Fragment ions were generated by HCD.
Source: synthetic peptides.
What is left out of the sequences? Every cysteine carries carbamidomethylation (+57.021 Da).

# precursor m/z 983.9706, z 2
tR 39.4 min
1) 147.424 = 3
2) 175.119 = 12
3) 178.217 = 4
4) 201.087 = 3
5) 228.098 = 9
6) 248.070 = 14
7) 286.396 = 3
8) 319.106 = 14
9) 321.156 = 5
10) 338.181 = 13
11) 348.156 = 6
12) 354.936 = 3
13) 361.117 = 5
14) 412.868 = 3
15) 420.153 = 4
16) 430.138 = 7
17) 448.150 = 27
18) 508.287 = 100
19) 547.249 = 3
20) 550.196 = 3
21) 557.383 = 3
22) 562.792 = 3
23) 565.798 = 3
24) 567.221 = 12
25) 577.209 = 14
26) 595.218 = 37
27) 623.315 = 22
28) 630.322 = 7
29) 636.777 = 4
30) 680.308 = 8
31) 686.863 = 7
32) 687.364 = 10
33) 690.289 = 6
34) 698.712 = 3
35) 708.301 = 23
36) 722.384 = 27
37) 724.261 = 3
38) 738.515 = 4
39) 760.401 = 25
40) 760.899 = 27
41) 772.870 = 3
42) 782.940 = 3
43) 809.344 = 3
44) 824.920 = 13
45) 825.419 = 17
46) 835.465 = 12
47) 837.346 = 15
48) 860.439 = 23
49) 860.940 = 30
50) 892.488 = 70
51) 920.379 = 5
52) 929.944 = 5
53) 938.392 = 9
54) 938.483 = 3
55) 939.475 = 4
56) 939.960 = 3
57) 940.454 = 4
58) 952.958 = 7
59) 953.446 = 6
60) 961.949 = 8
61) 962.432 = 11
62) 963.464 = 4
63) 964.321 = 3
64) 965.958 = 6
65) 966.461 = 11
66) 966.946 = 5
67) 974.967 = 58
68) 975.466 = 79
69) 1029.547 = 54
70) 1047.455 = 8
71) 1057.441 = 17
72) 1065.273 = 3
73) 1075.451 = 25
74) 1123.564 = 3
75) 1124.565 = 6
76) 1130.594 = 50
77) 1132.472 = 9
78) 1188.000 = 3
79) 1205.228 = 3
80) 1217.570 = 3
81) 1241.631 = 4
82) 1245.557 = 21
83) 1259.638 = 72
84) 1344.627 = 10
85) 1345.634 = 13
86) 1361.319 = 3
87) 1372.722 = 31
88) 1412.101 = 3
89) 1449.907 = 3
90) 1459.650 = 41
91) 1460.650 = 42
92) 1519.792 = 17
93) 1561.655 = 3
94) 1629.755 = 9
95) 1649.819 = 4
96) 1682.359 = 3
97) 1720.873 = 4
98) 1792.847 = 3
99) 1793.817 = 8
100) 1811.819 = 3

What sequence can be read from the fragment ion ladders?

Precursor at m/z 983.9706 and 2+, hence neutral mass 1965.927 Da.

From the C-terminus, the y series, with water plus one proton (19.018) as its origin:
y1 175.119: +156.101 = R
y2 338.181: +163.062 = Y
y4 508.287: +170.106 = a gap that may be A + V, or G + L/I (this step gives no order)
y5 623.315: +115.028 = D
y6 722.384: +99.069 = V
y7 835.465: +113.081 = L/I
y8 892.488: +57.023 = G
y9 1029.547: +137.059 = H
y10 1130.594: +101.047 = T
y11 1259.638: +129.044 = E
y12 1372.722: +113.084 = L/I
y13 1519.792: +147.070 = F
End of the y ladder to MH+: 447.14 = residues left unassigned

b series, reading in from the N-terminus, initial value a proton (1.007):
b2 248.070: +247.063 = a gap that may be C(+57.02) + S (this step gives no order)
b3 319.106: +71.036 = A
b4 448.150: +129.044 = E
b5 595.218: +147.068 = F
b6 708.301: +113.083 = L/I
b7 837.346: +129.045 = E
b8 938.392: +101.046 = T
b9 1075.451: +137.059 = H
b10 1132.472: +57.021 = G
b11 1245.557: +113.085 = L/I
b12 1344.627: +99.070 = V
b13 1459.650: +115.023 = D
b15 1629.755: +170.105 = a gap that may be A + V, or G + L/I (this step gives no order)
Interval from the last b ion to the full peptide (MH+ less H2O): 319.17 = a gap that may be R + Y (this step gives no order)

Reading, N- to C-terminus: [247.063 Da]AEFLETHGLVD[170.105 Da]YR (unresolved stretches are given as masses). L stands for leucine or isoleucine, which have the same mass.

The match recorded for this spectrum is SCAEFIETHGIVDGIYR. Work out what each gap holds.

SC[+57.0215] accounts for the 247.063 gap (calc. 247.063).
GI accounts for the 170.105 gap (calc. 170.106).
The whole peptide comes to 1965.925 Da, against 1965.927 measured.

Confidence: confident
Annotated peaks: y1+ (175.12), int(AE) (201.09), b2+ (248.07), b3+ (319.11), y2-NH3+ (321.16), y2+ (338.18), int(AEF) (348.16), int(CAE) (361.12), a4+ (420.15), b4-H2O+ (430.14), b4+ (448.15), y4+ (508.29), y10++ (565.80), a5+ (567.22), b5-H2O+ (577.21), b5+ (595.22), y5+ (623.32), y11++ (630.32), a6+ (680.31), y12++ (686.86), y12++ isotope (687.36), b6-H2O+ (690.29), b6+ (708.30), y6+ (722.38), y13++ (760.40), y13++ isotope (760.90), y14++ (824.92), y14++ isotope (825.42), y7+ (835.47), b7+ (837.35), y15++ (860.44), y15++ isotope (860.94), y8+ (892.49), b8-H2O+ (920.38), b8+ (938.39), y16++ (940.45), p-H2O++ (974.97), p-H2O++ isotope (975.47), y9+ (1029.55), a9+ (1047.46), b9-H2O+ (1057.44), b9+ (1075.45), y10+ (1130.59), b10+ (1132.47), a11+ (1217.57), y11-H2O+ (1241.63), b11+ (1245.56), y11+ (1259.64), b12+ (1344.63), b12+ isotope (1345.63), y12+ (1372.72), b13+ (1459.65), b13+ isotope (1460.65), y13+ (1519.79), b15+ (1629.76)